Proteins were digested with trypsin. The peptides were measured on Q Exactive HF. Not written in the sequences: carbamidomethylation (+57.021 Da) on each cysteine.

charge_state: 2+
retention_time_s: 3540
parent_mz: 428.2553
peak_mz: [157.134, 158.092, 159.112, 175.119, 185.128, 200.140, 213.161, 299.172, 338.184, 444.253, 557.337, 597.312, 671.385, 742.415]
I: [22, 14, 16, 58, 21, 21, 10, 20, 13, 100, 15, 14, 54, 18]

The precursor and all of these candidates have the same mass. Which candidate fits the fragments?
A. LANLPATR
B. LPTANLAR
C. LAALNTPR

A. b and y ions with a match: 7 for A, 2 for B and 4 for C.

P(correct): 0.99
Fragment annotation: 444.253: y4; 175.119: y1; 671.385: y6; 157.134: a2; 185.128: b2; 299.172: b3; 742.415: y7; 557.337: y5; 158.092: y1-NH3